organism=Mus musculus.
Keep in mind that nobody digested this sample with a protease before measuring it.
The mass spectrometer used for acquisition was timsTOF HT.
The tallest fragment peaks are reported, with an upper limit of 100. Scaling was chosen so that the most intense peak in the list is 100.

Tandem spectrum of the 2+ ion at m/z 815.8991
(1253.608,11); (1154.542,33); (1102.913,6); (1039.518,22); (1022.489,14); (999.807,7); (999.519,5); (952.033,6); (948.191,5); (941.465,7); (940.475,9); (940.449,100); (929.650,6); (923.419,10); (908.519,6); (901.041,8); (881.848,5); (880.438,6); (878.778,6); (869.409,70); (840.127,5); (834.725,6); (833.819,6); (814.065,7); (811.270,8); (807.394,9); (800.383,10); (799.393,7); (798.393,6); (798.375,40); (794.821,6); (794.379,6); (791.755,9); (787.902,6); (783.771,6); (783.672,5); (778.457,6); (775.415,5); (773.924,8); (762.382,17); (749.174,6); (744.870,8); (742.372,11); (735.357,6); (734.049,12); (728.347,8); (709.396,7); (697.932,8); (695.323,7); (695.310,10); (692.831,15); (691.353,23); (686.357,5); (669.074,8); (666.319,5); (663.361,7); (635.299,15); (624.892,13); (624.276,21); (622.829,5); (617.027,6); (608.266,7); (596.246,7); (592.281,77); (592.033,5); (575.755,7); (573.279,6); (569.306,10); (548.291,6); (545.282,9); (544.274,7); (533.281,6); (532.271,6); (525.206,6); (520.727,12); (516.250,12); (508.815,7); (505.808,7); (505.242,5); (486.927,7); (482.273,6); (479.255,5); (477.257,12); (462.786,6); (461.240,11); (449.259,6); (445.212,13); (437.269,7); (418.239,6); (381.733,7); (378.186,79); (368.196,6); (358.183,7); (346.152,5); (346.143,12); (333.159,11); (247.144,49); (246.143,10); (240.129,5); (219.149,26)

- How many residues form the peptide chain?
  15 amino acid residues.

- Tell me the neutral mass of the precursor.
  1629.784 Da, the result of (m/z minus 1.00728) times 2.

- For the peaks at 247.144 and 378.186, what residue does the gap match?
  For a gap of 131.042, the match is methionine (M), with residue mass 131.040.

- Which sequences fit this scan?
  FVMVDVAADNSHVLN
Probability correct: 99%

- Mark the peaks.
  y9 = 940.449; b3 = 378.186; b5 = 592.281; y8 = 869.409; b2 = 247.144; y7 = 798.375; y11 = 1154.542; a2 = 219.149; b6 = 691.353; y10 = 1039.518; b7 = 762.382; y13²⁺ = 692.831; y10-NH3 = 1022.489; internal-VMVD = 445.212; internal-MVD = 346.143; b4 = 477.257; y12 = 1253.608; y14²⁺ = 742.372; y5 = 569.306; y9-NH3 = 923.419; y2 = 246.143; prec-NH3²⁺ = 807.394; y4 = 482.273; a4 = 449.259; y6-NH3 = 666.319

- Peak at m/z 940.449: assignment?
  At m/z 940.449 the ion is y9, which denotes the last 9 residues (AADNSHVLN), charge 1+.